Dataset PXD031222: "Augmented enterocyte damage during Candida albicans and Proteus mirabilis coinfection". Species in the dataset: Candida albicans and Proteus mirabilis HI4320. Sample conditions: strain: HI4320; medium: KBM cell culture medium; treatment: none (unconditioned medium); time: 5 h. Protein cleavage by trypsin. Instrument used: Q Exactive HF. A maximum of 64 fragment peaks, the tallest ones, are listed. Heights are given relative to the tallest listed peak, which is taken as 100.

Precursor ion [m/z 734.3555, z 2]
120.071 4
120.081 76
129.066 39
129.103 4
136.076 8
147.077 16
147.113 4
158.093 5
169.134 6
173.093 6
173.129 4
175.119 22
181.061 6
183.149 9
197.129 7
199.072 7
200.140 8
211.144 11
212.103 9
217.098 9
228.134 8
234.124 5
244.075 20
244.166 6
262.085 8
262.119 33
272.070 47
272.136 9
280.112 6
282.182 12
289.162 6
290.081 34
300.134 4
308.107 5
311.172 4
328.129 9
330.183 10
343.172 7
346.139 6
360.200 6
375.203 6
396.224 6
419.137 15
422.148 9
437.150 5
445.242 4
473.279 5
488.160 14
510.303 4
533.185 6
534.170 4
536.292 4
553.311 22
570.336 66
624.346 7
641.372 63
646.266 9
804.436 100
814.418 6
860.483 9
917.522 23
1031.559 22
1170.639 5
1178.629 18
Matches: {"EC(+57.02)FNIYAPLANR": 0.99}
PTMs: carbamidomethylation on C2
Molecular formula: C65H98N18O19S
Theoretical neutral mass: 1466.6976 Da
Error: -0.8 ppm
Backbone bonds with an ion: 10 of 11
Protein's organism: Proteus mirabilis
Peak annotations: 804.436 -> y7 | 120.081 -> imm. F | 570.336 -> y5 | 641.372 -> y6 | 272.070 -> b2-H2O | 290.081 -> b2 | 262.119 -> int. FN | 917.522 -> y8 | 1031.559 -> y9 | 175.119 -> y1 | 553.311 -> y5-NH3 | 1178.629 -> y10 | 419.137 -> b3-H2O | 282.182 -> int. APL | 211.144 -> int. PL | 183.149 -> int. PL-CO | 422.148 -> int. C(+57.02)FN | 646.266 -> b5-H2O | 272.136 -> y2-NH3 | 262.085 -> a2 | 200.140 -> int. NI-CO | 136.076 -> imm. Y | 228.134 -> int. NI | 343.172 -> y3-NH3 | 624.346 -> y6-NH3 | 533.185 -> b4-H2O | 289.162 -> y2 | 375.203 -> int. FNI | 280.112 -> int. C(+57.02)F-CO | 396.224 -> int. PLAN | 360.200 -> y3 | 158.093 -> y1-NH3 | 473.279 -> y4 | 234.124 -> int. FN-CO | 308.107 -> int. C(+57.02)F | 437.150 -> b3 | 534.170 -> b4-NH3 | 445.242 -> int. IYAP